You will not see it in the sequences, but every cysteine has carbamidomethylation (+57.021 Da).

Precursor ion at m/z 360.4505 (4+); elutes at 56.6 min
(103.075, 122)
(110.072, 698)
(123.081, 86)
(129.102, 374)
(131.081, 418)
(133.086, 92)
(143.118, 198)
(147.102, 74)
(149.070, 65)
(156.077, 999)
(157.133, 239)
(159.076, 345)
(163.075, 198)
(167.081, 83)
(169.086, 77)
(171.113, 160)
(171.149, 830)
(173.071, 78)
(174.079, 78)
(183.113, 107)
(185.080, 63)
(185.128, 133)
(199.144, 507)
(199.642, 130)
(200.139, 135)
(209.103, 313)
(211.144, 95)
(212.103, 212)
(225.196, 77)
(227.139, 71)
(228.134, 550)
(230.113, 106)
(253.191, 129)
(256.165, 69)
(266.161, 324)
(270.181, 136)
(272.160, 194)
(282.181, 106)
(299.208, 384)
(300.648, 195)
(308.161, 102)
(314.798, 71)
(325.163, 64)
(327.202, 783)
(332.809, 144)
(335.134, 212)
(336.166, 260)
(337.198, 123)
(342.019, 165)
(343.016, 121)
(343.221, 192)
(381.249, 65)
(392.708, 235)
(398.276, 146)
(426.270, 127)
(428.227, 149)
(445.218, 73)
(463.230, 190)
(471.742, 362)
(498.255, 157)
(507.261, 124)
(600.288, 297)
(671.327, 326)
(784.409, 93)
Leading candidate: VVAGVASALAHKYH(ox) [uncertain]
Measured neutral mass: 1437.773 Da
Marked peaks:
110.072 imm H
131.081 AS-CO internal
143.118 VA-CO internal
157.133 AL-CO internal
159.076 AS internal
171.113 VA internal
171.149 a2
185.128 AL internal
199.144 b2
209.103 AH internal
212.103 ASA-H2O internal
228.134 VAG internal
230.113 ASA internal
256.165 ALA internal
266.161 HK internal
270.181 b3
272.160 SAL internal
299.208 a4
300.648 y4++
327.202 b4
335.134 y2
336.166 y5++
337.198 AHK internal
392.708 y6++
398.276 a5
426.270 b5
428.227 y7++
445.218 y3-H2O
463.230 y3
471.742 y8++
498.255 y9-H2O++
507.261 y9++
600.288 y4
671.327 y5
784.409 y6

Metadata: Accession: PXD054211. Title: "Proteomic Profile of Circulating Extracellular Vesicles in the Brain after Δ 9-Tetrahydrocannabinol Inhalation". The sample comes from Rattus norvegicus. Conditions of this sample: strain: Wistar; material: cerebrospinal fluid extracellular vesicles; extract: size-exclusion EV isolation, RIPA lysis, tryptic digest. Proteins were cut into peptides with trypsin. Which instrument? Q Exactive HF-X.